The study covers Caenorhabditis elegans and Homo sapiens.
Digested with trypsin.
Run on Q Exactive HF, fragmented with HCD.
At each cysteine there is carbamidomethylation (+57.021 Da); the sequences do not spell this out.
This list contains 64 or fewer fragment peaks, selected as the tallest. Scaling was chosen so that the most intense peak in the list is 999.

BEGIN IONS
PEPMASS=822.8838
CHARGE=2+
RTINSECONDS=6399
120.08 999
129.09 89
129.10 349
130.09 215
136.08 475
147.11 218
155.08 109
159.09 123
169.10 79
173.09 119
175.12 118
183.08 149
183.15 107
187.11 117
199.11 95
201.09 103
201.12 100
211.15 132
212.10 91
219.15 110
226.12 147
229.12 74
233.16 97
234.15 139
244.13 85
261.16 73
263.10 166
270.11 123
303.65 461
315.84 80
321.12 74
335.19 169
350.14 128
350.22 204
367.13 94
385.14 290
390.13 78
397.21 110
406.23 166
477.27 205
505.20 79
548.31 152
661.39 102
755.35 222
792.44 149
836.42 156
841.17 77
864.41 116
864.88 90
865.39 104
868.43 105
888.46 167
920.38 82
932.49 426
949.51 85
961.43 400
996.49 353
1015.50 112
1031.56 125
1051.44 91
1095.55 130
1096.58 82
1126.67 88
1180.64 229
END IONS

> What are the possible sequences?
EASDFVGM(+15.99)MLAAATSK
Chance of being right: 0.90
Also possible: EASDFVGMM(+15.99)LAAATSK [0.05]
Localization is not certain.

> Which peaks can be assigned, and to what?
  120.08 imm F
  129.10 y1-H2O
  130.09 y1-NH3
  147.11 y1
  173.09 a2
  183.08 b2-H2O
  201.09 b2
  226.12 AAT-H2O internal
  234.15 y2
  244.13 AAT internal
  270.11 b3-H2O
  335.19 y3
  350.14 SDF internal
  385.14 b4-H2O
  406.23 y4
  477.27 y5
  548.31 y6
  661.39 y7
  792.44 y8
  920.38 b9-CH4SO
  932.49 y10-CH4SO
  996.49 y10
  1031.56 y11-CH4SO
  1095.55 y11
Likely also present: DNFHGLAIFLDTYPNDETTER, charge 3, m/z 823.38; its peaks: y1 175.12, b7 755.35, b8 868.43, y8 961.43, b9 1015.50